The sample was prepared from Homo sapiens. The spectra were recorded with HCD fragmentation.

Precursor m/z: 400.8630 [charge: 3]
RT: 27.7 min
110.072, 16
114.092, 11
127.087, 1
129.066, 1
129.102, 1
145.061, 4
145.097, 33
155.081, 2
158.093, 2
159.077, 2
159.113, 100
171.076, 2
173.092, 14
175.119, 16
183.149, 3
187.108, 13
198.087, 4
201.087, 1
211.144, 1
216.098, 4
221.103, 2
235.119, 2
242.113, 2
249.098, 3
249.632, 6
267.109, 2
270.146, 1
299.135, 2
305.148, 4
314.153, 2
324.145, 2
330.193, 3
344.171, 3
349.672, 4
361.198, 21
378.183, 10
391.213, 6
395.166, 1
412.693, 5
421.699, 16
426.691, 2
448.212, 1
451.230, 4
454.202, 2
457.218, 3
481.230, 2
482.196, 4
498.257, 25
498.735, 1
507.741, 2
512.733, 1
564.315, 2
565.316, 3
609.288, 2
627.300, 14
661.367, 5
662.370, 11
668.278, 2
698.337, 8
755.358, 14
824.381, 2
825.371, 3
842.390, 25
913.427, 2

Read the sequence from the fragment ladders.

A neutral mass of 1199.567 Da follows from the precursor at m/z 400.8630 with charge 3+.

The y series goes from the C-terminus, and its starting value is water plus a proton (19.018):
y1 175.119: +156.101 = R
y2 361.198: +186.079 = W
y3 498.257: +137.059 = H
y4 627.300: +129.043 = E
y5 698.337: +71.037 = A
y6 755.358: +57.021 = G
y7 842.390: +87.032 = S
y8 913.427: +71.037 = A
Last y ion to whole peptide (MH+): 287.15 = a gap consistent with M + R

So far the sequence reads <287.15>ASGAEHWR, with masses in place of the unread parts.

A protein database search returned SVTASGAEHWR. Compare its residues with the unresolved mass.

- SVT: calculated 287.148, observed 287.15
Its calculated mass is 1199.568 Da, and the precursor gives 1199.567.

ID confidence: 99%
Explained peaks: 175.119 (y1+), 361.198 (y2+), 498.257 (y3+), 249.632 (y3++), 627.300 (y4+), 314.153 (y4++), 698.337 (y5+), 349.672 (y5++), 755.358 (y6+), 378.183 (y6++), 842.390 (y7+), 421.699 (y7++), 913.427 (y8+), 457.218 (y8++), 507.741 (y9++), 187.108 (b2+), 158.093 (y1-NH3+), 344.171 (y2-NH3+), 481.230 (y3-NH3+), 609.288 (y4-H2O+), 305.148 (y4-H2O++), 824.381 (y7-H2O+), 825.371 (y7-NH3+), 412.693 (y7-H2O++), 448.212 (y8-H2O++), 498.735 (y9-H2O++), 270.146 (b3-H2O+), 159.113 (a2+), 129.066 (internal GA), 145.061 (internal SG), 145.097 (internal TA-CO), 155.081 (internal TA-H2O), 159.077 (internal AS), 173.092 (internal TA), 198.087 (internal ASG-H2O), 201.087 (internal AE), 216.098 (internal ASG), 249.098 (internal EH-H2O), 267.109 (internal EH), 324.145 (internal HW), 395.166 (internal GAEH), 110.072 (Imm-H)